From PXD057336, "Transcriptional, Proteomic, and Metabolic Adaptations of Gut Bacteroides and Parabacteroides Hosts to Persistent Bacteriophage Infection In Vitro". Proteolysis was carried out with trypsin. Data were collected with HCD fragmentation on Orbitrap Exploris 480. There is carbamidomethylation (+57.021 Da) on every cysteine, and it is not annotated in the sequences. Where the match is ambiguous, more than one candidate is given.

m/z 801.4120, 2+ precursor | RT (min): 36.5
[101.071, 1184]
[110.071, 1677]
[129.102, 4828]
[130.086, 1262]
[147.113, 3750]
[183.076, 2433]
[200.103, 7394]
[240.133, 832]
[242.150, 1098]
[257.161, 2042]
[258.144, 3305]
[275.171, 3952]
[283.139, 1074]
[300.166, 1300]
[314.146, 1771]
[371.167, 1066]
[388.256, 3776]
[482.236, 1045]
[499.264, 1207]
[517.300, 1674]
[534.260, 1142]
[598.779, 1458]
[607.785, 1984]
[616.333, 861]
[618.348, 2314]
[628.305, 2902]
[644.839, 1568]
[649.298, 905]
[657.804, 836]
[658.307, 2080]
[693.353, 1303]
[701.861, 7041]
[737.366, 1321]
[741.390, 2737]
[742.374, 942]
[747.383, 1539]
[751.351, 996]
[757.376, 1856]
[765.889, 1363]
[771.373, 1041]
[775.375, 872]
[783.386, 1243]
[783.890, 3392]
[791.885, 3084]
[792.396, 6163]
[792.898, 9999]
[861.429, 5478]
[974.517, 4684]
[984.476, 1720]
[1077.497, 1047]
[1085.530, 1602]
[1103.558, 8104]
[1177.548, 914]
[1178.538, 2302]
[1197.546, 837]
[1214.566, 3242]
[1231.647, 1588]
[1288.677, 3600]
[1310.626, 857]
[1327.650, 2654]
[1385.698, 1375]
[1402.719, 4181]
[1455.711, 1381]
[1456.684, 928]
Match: AQNGKEINETELQK, 99%
Molecular formula: C66H112N20O26
Calculated monoisotopic mass: 1600.8057 Da
Precursor mass error: +2.4 ppm
Explained intensity: 83%
Cleavages seen: 13 of 13
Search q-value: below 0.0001
Protein match: Putative carbohydrate metabolism domain-containing protein (DWX27_18910, A0A3E4KZG6)
Species: Bacteroides intestinalis
Neutral mass: 1600.809 Da
Peak identities:
| m/z | ion |
|---|---|
| 147.113 | y(1) |
| 275.171 | y(2) |
| 388.256 | y(3) |
| 517.300 | y(4) |
| 618.348 | y(5) |
| 747.383 | y(6) |
| 861.429 | y(7) |
| 974.517 | y(8) |
| 1103.558 | y(9) |
| 1231.647 | y(10) |
| 616.333 | y(10)++ |
| 1288.677 | y(11) |
| 644.839 | y(11)++ |
| 1402.719 | y(12) |
| 701.861 | y(12)++ |
| 765.889 | y(13)++ |
| 200.103 | b(2) |
| 314.146 | b(3) |
| 371.167 | b(4) |
| 499.264 | b(5) |
| 628.305 | b(6) |
| 741.390 | b(7) |
| 984.476 | b(9) |
| 1085.530 | b(10) |
| 1214.566 | b(11) |
| 607.785 | b(11)++ |
| 1327.650 | b(12) |
| 1455.711 | b(13) |
| 129.102 | y(1)-H2O |
| 130.086 | y(1)-NH3 |
| 257.161 | y(2)-H2O |
| 258.144 | y(2)-NH3 |
| 1385.698 | y(12)-NH3 |
| 693.353 | y(12)-NH3++ |
| 757.376 | y(13)-NH3++ |
| 183.076 | b(2)-NH3 |
| 482.236 | b(5)-NH3 |
| 534.260 | b(10)-H2O++ |
| 1197.546 | b(11)-NH3 |
| 598.779 | b(11)-H2O++ |
| 1310.626 | b(12)-NH3 |
| 792.396 | parent-H2O++ |
| 792.898 | parent-NH3++ |
| 242.150 | int. LQ |
| 300.166 | int. NGK |
| 101.071 | immonium Q |